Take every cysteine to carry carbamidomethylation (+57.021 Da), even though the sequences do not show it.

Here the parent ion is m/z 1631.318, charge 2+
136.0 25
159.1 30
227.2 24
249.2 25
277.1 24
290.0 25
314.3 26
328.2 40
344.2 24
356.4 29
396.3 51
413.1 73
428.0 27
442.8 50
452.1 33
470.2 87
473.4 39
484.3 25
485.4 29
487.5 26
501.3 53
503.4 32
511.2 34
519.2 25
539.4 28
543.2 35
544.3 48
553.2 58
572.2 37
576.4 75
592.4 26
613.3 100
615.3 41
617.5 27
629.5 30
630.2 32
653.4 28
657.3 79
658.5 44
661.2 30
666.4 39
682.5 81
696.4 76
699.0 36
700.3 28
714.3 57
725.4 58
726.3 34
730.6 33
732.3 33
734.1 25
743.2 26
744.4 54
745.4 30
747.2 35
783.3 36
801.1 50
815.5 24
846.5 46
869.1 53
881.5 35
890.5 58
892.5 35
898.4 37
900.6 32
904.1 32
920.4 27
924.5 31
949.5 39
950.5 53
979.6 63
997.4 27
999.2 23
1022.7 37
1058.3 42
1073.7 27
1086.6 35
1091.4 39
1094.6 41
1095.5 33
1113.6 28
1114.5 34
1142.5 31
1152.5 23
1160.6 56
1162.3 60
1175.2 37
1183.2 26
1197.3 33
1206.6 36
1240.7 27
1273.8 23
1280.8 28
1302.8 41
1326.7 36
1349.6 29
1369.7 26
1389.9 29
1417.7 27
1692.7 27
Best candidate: SPEEGAETPVYLALLPPGAEGPHGQFVQDKK (almost certain)
Modifications: none | Calculated monoisotopic mass: 3260.6354 Da | Bonds covered: 11 of 30 | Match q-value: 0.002 | Observed mass: 3260.621 Da | Residues the ladder does not order: S1-E7, L12-L15, P16-A19, E20-P22, Q25-F26, V27-K31
Labelled peaks: {"immonium Y": 136.0, "y5": 617.5, "b7": 700.3, "b8": 801.1, "y16^2": 846.5, "y7": 892.5, "b9": 898.4, "y8": 949.5, "b10": 997.4, "y9": 1086.6, "b11": 1160.6, "y11 or b25-18^2": 1240.7, "y12": 1369.7}

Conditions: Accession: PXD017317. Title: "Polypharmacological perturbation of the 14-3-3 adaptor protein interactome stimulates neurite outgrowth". The biological material was derived from Rattus norvegicus. Sample conditions: material: cortical neuron lysate; time: 7 days in vitro; extract: GST-14-3-3 epsilon pull-down. enzyme=trypsin. The instrument used was Orbitrap Fusion. The fragment scans are low resolution (about ±0.5 m/z).